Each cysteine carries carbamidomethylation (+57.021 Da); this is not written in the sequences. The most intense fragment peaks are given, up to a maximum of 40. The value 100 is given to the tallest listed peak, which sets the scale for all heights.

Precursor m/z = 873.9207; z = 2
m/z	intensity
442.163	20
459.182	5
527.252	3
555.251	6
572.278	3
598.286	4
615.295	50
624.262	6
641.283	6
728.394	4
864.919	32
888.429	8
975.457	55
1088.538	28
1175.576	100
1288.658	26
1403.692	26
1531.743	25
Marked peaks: 728.394 [y6], 888.429 [y7 +C], 975.457 [y8 +S], 1088.538 [y9 +I], 1175.576 [y10 +S], 1288.658 [y11 +I], 1403.692 [y12 +D], 1531.743 [y14 +GA], 459.182 [b5], 572.278 [b6 +I], 598.286 [y5-17], 442.163 [b5-17], 555.251 [b6-17], 641.283 [b7-18], 864.919 [precursor-18(2+)]
Peptide: QSGADISISCIPIDDR (confidence 0.99)
PTMs: only the fixed ones
Monoisotopic mass: 1745.8254 Da
Mass error: +0.8 ppm
Bond coverage: 8 of 15
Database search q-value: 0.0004
Precursor neutral mass: 1745.827 Da
Residues whose order the peaks leave open: Q1-S2, G3-A4, I11-R16

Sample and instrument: Sample source (organism): Arabidopsis thaliana. Experimental condition: strain: Col-0; time: 2.5 weeks growth; medium: soil, 16 hour photoperiod. The peptides result from digestion with trypsin. The instrument in this experiment was Q Exactive.